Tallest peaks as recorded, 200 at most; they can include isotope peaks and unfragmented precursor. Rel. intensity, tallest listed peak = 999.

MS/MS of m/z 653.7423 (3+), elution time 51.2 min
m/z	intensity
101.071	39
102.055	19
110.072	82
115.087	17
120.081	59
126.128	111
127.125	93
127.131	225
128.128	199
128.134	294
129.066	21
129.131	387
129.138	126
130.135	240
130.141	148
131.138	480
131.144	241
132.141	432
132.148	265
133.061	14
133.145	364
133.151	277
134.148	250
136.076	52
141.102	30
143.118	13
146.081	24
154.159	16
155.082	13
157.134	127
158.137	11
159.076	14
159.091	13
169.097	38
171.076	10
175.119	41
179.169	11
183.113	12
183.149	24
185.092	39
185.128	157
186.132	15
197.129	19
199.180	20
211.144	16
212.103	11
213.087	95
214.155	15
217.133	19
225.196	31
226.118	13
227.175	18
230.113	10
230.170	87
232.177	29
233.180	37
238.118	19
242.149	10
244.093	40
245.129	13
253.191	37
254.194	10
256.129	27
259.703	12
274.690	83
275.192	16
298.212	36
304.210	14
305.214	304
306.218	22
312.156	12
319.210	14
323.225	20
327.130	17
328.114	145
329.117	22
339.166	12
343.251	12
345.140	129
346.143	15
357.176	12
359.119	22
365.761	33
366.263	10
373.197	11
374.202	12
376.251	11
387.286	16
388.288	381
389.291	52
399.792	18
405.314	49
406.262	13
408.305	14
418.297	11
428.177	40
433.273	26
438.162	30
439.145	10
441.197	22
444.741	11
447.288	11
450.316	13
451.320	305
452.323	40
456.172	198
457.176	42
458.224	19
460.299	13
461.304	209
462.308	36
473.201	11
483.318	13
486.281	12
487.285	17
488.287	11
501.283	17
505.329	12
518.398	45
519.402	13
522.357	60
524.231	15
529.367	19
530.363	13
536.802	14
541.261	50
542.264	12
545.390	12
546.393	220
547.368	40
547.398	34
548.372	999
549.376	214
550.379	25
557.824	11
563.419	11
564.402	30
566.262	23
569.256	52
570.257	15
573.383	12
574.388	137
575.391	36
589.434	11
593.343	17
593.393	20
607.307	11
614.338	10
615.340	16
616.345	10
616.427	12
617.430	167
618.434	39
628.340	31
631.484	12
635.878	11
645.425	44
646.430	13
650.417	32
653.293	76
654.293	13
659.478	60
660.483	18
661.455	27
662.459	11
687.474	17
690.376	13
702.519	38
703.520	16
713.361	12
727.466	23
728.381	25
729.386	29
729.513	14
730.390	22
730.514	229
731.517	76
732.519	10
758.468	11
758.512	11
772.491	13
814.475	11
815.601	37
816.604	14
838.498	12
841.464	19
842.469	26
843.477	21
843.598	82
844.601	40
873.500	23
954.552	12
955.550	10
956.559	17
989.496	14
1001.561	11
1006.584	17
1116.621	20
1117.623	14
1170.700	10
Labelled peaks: y1 +K[+304.2071] = 451.320 | y2 +P = 548.372 | y2++ = 274.690 | y3 +I = 661.455 | y7 = 1116.621 | b2 +LA = 185.128 | b3 +I = 298.212 | b4 +K[+304.2071] = 730.514 | b4++ = 365.761 | b5 +L = 843.598 | b8 +PDD = 1170.700 | y2-H2O = 530.363 | y4-NH3 = 772.491 | y6-H2O = 1001.561 | y6-H2O++ = 501.283 | a2 = 157.134 | a4 = 702.519 | a5 = 815.601 | PDD internal = 328.114 | DQI internal = 357.176 | DDQ internal = 359.119 | LPDD internal = 441.197 | PDDQ internal = 456.172 | PDDQI internal = 569.256 | AIK[+304.2071] internal = 617.430 | IK[+304.2071]L internal = 659.478 | K[+304.2071]LPD internal = 758.468 | Imm-Q = 101.071 | cleaved tag = 305.214 | reporter ion = 126.128 | reporter ion = 127.125 | reporter ion = 127.131 | reporter ion = 128.128 | reporter ion = 128.134 | reporter ion = 129.131 | reporter ion = 129.138 | reporter ion = 130.135 | reporter ion = 130.141 | reporter ion = 131.138 | reporter ion = 131.144 | reporter ion = 132.141 | reporter ion = 132.148 | reporter ion = 133.145 | reporter ion = 133.151 | reporter ion = 134.148 | a2 13C = 158.137 | b2 13C = 186.132 | y2++ 13C = 275.192 | cleaved tag 13C = 306.218 | PDD internal 13C = 329.117 | b4++ 13C = 366.263 | y1 13C = 452.323 | PDDQ internal 13C = 457.176 | y2 13C = 549.376 | y2 13C2 = 550.379 | PDDQI internal 13C = 570.257 | AIK[+304.2071] internal 13C = 618.434 | IK[+304.2071]L internal 13C = 660.483 | y3 13C = 662.459 | a4 13C = 703.520 | b4 13C = 731.517 | b4 13C2 = 732.519 | a5 13C = 816.604 | b5 13C = 844.601 | y7 13C = 1117.623
First choice: LAIK[+304.2071]LPDDQIPK[+304.2071], confident, 99%
Molecular formula: C78[13C]14H157N17[15N]4O24 | Intensity explained: 67% | Cleavages seen: 8 of 11 | From protein: ATP-dependent 6-phosphofructokinase, platelet type (PFKP, Q01813) | Organism: Homo sapiens | Precursor neutral mass: 1958.205 Da

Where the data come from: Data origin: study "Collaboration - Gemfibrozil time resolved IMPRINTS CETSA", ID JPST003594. The sample under study is from Homo sapiens. Sample details: strain: PC3; fraction: 12. Enzyme: trypsin. Instrument: Q Exactive (fragmentation by HCD).